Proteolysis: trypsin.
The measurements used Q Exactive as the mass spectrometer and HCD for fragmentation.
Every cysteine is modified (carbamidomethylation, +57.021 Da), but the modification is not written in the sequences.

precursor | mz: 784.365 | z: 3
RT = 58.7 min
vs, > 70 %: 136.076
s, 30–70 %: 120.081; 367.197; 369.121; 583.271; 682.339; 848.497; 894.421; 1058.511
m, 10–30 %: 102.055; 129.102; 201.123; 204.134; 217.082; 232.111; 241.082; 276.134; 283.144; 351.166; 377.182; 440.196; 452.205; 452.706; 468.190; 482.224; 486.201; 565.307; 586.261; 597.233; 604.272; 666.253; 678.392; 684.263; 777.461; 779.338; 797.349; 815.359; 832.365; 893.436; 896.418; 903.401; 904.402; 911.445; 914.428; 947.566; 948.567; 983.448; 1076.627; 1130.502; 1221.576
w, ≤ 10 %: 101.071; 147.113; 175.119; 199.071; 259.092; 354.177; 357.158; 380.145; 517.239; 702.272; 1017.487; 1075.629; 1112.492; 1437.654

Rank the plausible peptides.
EPCVESLVSQ[Deamidated]YFQTVTDYGK
How sure: 98%
Close rivals: none

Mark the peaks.
136.076  imm. Y
120.081  imm. F
583.271  y(5)
367.197  y(3)
1058.511  y(9)
682.339  y(6)
894.421  y(8)-NH3
369.121  b(3)-H2O
911.445  y(8)
597.233  b(5)-H2O
204.134  y(2)
468.190  b(4)-H2O
486.201  b(4)
815.359  b(7)
914.428  b(8)
482.224  y(4)
797.349  b(7)-H2O
217.082  int. ES
377.182  int. FQT
102.055  a(1)
684.263  b(6)-H2O
129.102  y(1)-H2O
1221.576  y(10)
276.134  int. FQ
896.418  b(8)-H2O
1130.502  b(10)
201.123  int. SL
893.436  y(8)-H2O
983.448  b(9)-H2O
380.145  int. SQ[Deamidated]Y
702.272  b(6)
101.071  imm. Q
1112.492  b(10)-H2O
147.113  y(1)
357.158  int. PCV
1437.654  y(12)
199.071  int. ES-H2O

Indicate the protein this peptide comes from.
Apolipoprotein A-II (APOA2, P02652), residues 27 to 46.

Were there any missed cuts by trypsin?
Zero.

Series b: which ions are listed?
b4, b6, b7, b8 and b10.

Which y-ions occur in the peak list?
y1, y2, y3, y4, y5, y6, y8, y9, y10 and y12.